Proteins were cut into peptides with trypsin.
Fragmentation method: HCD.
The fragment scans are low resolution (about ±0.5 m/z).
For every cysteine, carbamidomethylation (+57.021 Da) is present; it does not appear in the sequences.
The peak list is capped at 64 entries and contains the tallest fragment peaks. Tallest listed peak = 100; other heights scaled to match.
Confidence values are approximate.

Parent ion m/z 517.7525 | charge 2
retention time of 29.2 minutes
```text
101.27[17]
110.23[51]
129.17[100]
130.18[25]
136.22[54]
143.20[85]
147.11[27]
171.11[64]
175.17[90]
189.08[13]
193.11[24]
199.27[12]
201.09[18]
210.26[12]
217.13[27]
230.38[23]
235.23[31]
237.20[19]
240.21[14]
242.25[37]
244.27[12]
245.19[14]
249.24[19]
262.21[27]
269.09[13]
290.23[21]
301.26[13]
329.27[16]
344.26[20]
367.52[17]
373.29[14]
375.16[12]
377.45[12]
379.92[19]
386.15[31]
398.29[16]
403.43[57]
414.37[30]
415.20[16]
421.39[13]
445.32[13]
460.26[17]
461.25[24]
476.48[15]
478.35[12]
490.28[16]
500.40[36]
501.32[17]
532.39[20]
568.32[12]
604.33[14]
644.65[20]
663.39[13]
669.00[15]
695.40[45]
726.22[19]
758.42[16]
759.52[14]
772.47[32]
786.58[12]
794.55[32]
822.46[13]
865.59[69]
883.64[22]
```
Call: LYHMVEDK (confidence 0.98)
Modified residues: none
Calculated mass: 1033.4903 Da
Error: +0.2 ppm
Explained intensity: 27%
Species: Deinococcus radiodurans
Precursor neutral mass: 1033.490 Da
Order not shown by the fragments: V5-E6
Peak annotations:
y1-H2O+: 129.17
immonium Y: 136.22
immonium H: 110.23
a3+: 386.15
b3+: 414.37
y2+: 262.21
y1+: 147.11
y7++: 461.25
a2+: 249.24
y6++: 379.92
y6+: 758.42
y4+: 490.28
y2-NH3+: 245.19
y5-NH3+: 604.33